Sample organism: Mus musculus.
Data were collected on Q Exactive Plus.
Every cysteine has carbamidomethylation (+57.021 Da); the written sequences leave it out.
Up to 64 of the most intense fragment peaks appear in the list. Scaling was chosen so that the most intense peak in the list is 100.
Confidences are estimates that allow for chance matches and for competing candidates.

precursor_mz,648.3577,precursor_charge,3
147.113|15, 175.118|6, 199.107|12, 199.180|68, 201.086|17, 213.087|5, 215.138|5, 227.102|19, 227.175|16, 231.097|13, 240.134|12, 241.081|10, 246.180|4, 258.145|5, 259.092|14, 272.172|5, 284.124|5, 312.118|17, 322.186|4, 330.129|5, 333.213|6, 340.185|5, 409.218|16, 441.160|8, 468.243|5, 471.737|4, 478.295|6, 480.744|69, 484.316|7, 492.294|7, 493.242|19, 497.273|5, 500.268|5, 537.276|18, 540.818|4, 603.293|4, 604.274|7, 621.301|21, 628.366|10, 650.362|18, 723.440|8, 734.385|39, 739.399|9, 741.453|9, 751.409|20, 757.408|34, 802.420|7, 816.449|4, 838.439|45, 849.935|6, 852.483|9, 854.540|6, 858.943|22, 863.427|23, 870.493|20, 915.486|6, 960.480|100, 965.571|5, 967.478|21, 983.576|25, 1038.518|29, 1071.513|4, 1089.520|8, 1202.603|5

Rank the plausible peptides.
LLKEKELEPELQCSVK
How sure: almost certain, 99%

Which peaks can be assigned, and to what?
- 147.11: y1
- 199.11: int(EP-CO)
- 199.18: a2
- 227.10: int(EP)
- 227.18: b2
- 240.13: int(KE-H2O)
- 246.18: y2
- 258.15: int(KE)
- 333.21: y3
- 340.19: int(LEP)
- 468.24: int(PELQ)
- 471.74: y8-H2O 2+
- 480.74: y8 2+
- 484.32: b4
- 492.29: b8 2+
- 493.24: y4
- 500.27: int(EKEL)
- 540.82: b9 2+
- 603.29: y5-H2O
- 604.27: y5-NH3
- 621.30: y5
- 723.44: b6-H2O
- 734.39: y6
- 741.45: b6
- 849.94: y14-H2O 2+
- 854.54: b7
- 858.94: y14 2+
- 863.43: y7
- 915.49: y15 2+
- 960.48: y8
- 965.57: b8-H2O
- 983.58: b8
- 1071.51: y9-H2O
- 1089.52: y9
- 1202.60: y10